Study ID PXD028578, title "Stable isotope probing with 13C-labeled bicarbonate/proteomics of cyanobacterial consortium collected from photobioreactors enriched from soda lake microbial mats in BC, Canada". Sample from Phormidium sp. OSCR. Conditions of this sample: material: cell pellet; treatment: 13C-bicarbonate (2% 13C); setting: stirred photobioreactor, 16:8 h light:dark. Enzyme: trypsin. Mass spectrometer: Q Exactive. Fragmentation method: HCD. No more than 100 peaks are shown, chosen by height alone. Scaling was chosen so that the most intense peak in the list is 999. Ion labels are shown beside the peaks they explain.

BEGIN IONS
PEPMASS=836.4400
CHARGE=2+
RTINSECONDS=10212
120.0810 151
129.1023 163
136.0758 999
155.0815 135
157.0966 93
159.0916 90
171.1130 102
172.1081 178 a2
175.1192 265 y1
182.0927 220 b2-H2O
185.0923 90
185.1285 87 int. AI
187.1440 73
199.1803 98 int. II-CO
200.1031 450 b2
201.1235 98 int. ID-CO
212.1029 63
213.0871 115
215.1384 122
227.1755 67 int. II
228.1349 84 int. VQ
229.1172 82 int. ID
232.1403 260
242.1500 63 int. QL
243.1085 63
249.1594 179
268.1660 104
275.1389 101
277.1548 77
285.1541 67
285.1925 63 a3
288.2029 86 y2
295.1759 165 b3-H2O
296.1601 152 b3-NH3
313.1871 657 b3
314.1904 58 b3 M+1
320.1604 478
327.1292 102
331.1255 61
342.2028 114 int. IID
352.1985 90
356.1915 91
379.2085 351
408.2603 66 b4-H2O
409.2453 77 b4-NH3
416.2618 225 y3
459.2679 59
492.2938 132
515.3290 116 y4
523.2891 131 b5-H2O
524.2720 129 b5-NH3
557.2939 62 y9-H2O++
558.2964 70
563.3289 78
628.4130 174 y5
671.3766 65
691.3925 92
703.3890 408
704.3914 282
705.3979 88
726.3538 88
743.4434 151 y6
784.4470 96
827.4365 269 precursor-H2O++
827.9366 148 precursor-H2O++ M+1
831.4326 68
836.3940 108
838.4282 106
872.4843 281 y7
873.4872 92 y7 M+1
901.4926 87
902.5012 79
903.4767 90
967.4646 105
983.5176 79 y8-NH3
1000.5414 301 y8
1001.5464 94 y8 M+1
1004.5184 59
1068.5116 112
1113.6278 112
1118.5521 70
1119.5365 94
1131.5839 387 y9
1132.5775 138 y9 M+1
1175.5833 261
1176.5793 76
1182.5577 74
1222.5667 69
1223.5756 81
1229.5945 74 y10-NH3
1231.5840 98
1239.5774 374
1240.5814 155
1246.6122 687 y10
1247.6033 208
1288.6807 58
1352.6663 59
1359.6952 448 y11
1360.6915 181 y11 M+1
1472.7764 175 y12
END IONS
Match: QAIIDMQEDLVQLR
Match confidence: firm, 99%
Mods: none; Calculated mass: 1670.8662 Da; Error: -0.4 ppm; Bond coverage: 12 of 13; Neutral mass: 1670.865 Da; Cleavage: one end was not made by the enzyme; Stretches of unproven order: Q1-A2